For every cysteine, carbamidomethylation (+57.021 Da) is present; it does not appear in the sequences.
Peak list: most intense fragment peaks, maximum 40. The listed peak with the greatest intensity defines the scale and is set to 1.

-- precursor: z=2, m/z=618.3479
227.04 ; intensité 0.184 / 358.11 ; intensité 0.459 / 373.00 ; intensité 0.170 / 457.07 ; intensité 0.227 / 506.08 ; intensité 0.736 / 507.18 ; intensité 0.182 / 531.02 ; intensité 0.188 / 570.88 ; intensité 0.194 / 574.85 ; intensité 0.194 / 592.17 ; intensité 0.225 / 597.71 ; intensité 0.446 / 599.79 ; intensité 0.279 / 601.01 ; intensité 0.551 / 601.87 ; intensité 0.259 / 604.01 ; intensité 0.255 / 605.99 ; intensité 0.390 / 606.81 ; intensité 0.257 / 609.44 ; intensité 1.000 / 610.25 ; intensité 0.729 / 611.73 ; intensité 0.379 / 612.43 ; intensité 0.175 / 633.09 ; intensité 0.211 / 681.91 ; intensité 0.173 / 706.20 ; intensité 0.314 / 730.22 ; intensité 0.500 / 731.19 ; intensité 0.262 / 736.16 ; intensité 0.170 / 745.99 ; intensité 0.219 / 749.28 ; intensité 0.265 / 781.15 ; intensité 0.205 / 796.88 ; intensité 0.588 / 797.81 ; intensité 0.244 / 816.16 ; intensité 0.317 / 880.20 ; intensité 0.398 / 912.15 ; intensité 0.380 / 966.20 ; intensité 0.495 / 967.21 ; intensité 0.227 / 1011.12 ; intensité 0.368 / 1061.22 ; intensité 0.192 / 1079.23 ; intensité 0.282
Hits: {"RIPYAELFAR": "99%"}
PTMs: none
Chemical formula: C58H90N16O14
Error: -0.8 ppm
Explained intensity: 39%
Backbone bonds with an ion: 6 of 9
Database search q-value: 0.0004
Measured neutral mass: 1234.681 Da
Order not fixed by the main ion series: P3-Y4, L7-A9
Annotation:
| m/z | ion |
|---|---|
| 609.44 | prec-H2O++ |
| 506.08 | y4 |
| 601.01 | b5 |
| 730.22 | b6 |
| 966.20 | y8 |
| 706.20 | y6 |
| 1079.23 | y9 |
| 731.19 | b6 iso1 |
| 601.87 | b5 iso1 |
| 967.21 | y8 iso1 |
| 1061.22 | b9 |
| 531.02 | b9++ or y9-H2O++ |
| 507.18 | y4 iso1 |

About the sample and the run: The enzyme used for digestion was trypsin. The peptide ions were fragmented by CID. MS2 resolution: low (0.5 m/z tolerance).